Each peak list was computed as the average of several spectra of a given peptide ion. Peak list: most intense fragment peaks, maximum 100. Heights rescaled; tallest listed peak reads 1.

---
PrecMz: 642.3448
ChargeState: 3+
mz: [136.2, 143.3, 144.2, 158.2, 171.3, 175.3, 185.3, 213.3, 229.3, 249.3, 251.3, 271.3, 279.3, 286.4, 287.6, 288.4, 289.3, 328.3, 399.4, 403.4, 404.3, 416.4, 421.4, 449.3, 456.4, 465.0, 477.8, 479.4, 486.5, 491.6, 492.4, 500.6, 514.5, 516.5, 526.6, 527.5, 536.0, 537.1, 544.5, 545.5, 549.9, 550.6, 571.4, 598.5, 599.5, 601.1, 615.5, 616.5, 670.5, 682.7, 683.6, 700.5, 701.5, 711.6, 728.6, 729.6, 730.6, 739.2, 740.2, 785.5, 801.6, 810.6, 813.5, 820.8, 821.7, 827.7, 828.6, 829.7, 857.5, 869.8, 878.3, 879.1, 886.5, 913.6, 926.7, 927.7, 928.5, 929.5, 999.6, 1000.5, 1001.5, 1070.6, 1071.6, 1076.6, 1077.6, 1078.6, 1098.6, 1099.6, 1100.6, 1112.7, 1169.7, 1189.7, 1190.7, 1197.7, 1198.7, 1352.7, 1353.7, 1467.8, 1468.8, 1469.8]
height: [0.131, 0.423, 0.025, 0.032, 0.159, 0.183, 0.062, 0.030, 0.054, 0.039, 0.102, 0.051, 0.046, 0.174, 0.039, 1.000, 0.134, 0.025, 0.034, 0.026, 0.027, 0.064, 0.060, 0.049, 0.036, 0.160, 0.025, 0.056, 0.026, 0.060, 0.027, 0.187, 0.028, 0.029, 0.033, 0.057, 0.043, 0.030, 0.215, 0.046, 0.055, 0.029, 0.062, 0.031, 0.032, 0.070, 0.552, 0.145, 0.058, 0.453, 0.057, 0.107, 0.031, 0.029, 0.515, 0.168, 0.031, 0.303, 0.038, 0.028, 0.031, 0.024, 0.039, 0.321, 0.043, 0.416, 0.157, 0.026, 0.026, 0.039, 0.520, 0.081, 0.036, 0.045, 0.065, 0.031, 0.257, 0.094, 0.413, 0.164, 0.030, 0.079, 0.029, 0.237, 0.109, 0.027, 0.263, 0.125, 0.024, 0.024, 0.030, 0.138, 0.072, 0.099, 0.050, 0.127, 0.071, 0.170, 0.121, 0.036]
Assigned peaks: 175.3 [y1], 271.3 [y2-NH3], 286.4 [b5^2], 288.4 [y2], 399.4 [y3-NH3], 416.4 [y3], 456.4 [b4], 465.0 [b8^2], 500.6 [b9^2], 527.5 [y4-NH3], 544.5 [y4], 545.5 [y4+i], 549.9 [b10^2], 571.4 [b5], 598.5 [y5-NH3], 599.5 [b11^2], 615.5 [y5], 616.5 [y5+i], 682.7 [b13-H2O^2], 700.5 [b6], 701.5 [b6+i], 711.6 [y6-NH3], 728.6 [y6], 729.6 [y6+i], 785.5 [a7], 813.5 [b7], 827.7 [y7], 828.6 [y7+i], 926.7 [y8], 928.5 [b8], 929.5 [b8+i], 999.6 [b9], 1000.5 [b9+i], 1098.6 [b10], 1099.6 [b10+i], 1112.7 [y10], 1197.7 [b11], 1198.7 [b11+i]
Best match: ANRNDELDAVVLAQQLR
Probability: 0.99
Molecular formula: C80H137N27O28; Monoisotopic mass: 1924.0126 Da; Intensity explained: 57%; Order taken from the database: A1-N4

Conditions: Species of origin: Zea mays. These are HCD spectra. Fragment tolerance: 0.5 m/z.